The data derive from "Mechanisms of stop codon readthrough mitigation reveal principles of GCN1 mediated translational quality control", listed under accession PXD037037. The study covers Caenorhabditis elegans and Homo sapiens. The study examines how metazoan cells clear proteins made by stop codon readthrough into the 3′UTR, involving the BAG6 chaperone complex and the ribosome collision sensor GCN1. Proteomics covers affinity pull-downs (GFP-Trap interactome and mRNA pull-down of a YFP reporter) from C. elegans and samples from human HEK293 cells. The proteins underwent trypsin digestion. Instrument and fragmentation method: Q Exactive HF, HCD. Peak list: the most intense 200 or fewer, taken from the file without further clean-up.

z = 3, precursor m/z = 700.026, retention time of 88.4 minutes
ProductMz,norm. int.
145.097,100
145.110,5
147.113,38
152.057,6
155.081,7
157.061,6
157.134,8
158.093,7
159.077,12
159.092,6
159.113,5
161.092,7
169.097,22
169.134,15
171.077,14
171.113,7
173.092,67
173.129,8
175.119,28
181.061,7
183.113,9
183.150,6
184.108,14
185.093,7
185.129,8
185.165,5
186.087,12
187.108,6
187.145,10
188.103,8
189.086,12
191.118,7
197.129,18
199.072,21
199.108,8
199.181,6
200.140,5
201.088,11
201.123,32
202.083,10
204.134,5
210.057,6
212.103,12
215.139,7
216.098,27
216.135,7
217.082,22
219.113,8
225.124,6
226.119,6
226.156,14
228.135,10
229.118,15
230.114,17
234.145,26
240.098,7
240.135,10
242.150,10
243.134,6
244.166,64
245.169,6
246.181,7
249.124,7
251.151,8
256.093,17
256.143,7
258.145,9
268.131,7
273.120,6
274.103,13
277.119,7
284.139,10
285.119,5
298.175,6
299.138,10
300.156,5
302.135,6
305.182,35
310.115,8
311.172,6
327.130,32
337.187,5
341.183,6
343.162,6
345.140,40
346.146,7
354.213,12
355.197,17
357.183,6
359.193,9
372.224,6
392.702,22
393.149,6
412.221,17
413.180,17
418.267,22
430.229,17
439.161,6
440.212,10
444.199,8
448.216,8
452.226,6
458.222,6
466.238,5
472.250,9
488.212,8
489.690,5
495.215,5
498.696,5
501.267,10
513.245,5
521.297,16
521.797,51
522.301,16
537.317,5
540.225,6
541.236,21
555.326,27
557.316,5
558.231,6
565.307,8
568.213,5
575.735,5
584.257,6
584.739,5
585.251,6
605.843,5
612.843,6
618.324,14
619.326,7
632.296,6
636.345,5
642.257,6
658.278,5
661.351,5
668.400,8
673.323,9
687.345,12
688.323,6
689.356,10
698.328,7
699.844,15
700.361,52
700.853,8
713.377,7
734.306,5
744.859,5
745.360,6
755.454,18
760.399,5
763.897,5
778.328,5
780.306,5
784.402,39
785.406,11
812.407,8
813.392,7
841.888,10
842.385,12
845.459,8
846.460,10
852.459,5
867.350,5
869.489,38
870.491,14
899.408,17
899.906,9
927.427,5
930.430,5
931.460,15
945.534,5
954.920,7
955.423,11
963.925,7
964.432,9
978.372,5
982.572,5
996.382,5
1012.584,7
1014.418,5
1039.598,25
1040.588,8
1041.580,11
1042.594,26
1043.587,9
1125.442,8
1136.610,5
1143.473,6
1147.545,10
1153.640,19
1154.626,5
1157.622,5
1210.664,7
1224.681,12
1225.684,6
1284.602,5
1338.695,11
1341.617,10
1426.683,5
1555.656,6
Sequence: AGTDINTSNANGLNSLHLASK (0.99)
Chemical formula: C86H144N28O33
Matched intensity: 26%
Backbone bonds with an ion: 18 of 20
Protein: AO13 ankyrin (unc-44, Q17343)
Residues whose order the peaks leave open: A1-T3
Marked peaks:
y1: 147.113
y4-NH3²⁺: 201.123
b3-H2O: 212.103
y2-H2O: 216.135
b3: 230.114
y2: 234.145
int. GTD-H2O: 256.093
int. SNA: 273.120
int. GTD: 274.103
y3: 305.182
b4-H2O: 327.130
int. DIN: 343.162
b4: 345.140
b4 13C: 346.146
y4: 418.267
a5: 430.229
b5-H2O: 440.212
int. NSLH: 452.226
b5: 458.222
y5-H2O: 537.317
y5: 555.326
y12²⁺: 612.843
y13-NH3²⁺: 661.351
y6: 668.400
b7: 673.323
y14²⁺: 713.377
y7: 755.454
y15²⁺: 763.897
y16-NH3²⁺: 812.407
y8-NH3: 852.459
y8: 869.489
y8 13C: 870.491
b10-H2O: 927.427
y9: 982.572
y10: 1039.598
y11-NH3: 1136.610
y11: 1153.640
y12: 1224.681
y12 13C: 1225.684
y13: 1338.695